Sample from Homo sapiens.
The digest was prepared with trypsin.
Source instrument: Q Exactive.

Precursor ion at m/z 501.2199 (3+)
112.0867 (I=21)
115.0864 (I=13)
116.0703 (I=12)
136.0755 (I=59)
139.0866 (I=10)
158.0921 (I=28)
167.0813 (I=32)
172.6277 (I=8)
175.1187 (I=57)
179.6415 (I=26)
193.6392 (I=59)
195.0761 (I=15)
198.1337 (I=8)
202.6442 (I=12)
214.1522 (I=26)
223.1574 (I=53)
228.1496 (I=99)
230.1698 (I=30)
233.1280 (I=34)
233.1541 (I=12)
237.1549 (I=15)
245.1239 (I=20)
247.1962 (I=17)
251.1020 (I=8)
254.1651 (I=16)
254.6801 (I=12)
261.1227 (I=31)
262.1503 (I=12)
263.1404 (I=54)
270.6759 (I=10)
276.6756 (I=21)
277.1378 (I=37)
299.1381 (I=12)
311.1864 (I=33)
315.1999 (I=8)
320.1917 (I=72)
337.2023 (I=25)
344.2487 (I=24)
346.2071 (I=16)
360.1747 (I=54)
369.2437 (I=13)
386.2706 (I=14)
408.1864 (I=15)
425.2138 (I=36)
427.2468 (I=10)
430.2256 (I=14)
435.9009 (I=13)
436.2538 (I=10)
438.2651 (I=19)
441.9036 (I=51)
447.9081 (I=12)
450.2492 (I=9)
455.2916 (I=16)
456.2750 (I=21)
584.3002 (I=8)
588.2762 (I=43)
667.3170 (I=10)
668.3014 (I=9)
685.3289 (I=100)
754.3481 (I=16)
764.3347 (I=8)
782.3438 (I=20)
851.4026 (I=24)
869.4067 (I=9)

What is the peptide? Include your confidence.
[TMT6plex]-RS[Phospho]PS[Phospho]PYYSR
Match probability: 99%

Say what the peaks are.
ion	m/z
imm(R-NH3)	112.0867
imm(Y)	136.0755
y1-NH3	158.0921
y1	175.1187
b1(2+)	193.6392
b2-H3PO4(2+)	228.1496
intact tag	230.1698
int. PY-CO	233.1280
y2-NH3	245.1239
int. YS	251.1020
int. PY	261.1227
y2	262.1503
b3-H3PO4(2+)	276.6756
b2(2+)	277.1378
b4-H3PO4(2+)	360.1747
b1	386.2706
y3-NH3	408.1864
y3	425.2138
b2-H3PO4	455.2916
y4	588.2762
y5-H2O	667.3170
y5-NH3	668.3014
y5	685.3289
y6-H3PO4	754.3481
y7-H3PO4	851.4026